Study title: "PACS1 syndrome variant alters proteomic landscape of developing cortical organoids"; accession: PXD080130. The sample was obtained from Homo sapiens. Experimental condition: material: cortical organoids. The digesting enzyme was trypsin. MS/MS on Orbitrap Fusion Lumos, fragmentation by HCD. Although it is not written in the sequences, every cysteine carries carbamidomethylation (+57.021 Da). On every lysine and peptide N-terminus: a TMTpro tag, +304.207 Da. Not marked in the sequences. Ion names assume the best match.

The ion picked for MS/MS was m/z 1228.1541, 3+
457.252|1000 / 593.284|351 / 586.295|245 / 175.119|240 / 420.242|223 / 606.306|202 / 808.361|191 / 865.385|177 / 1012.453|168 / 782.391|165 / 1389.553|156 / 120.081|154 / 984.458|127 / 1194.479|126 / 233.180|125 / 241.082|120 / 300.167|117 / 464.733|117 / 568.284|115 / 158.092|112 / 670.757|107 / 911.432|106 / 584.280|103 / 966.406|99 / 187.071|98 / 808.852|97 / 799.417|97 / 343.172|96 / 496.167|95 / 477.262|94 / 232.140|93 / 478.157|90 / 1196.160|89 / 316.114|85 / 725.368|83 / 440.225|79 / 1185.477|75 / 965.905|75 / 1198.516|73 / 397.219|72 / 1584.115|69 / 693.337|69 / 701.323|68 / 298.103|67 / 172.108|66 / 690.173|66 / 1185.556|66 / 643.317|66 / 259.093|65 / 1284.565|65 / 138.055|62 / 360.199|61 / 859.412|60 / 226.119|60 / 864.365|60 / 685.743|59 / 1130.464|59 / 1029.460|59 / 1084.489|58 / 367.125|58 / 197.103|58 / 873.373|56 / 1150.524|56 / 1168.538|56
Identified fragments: 175.119 (y1 +R) | 232.140 (y2 +G) | 360.199 (y4 +GA) | 457.252 (y5 +P) | 586.295 (y6 +E) | 799.417 (y8 +GR) | 464.733 (y9²⁺ +E) | 1185.556 (y11 +QE) | 593.284 (y11²⁺) | 965.905 (y18²⁺) | 420.242 (b1 +D) | 477.262 (b2 +G) | 606.306 (b3 +E) | 693.337 (b4 +S) | 808.361 (b5 +D) | 865.385 (b6 +G) | 1012.453 (b7 +F) | 1198.516 (b9 +AD) | 158.092 (y1-NH3) | 343.172 (y4-NH3) | 440.225 (y5-NH3) | 568.284 (y6-H2O) | 725.368 (y7-NH3) | 782.391 (y8-NH3) | 911.432 (y9-NH3) | 1168.538 (y11-NH3) | 584.280 (y11-H2O²⁺) | 864.365 (y16-NH3²⁺) | 984.458 (a7) | 187.071 (internal GE) | 226.119 (internal PGA) | 241.082 (internal EE-H2O) | 259.093 (internal EE) | 298.103 (internal ADE-H2O) | 316.114 (internal ADE) | 120.081 (immonium F) | 966.406 (y18²⁺ 13C)
ID: DGESDGFADEEES(ph)GEEGEEDQEEGREPGAGR
Posterior probability: 99%
Mods: phosphorylation on S13; Molecular formula: C136[13C]7H214N39[15N]2O71P; Matched intensity: 72%; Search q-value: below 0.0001; Species: Homo sapiens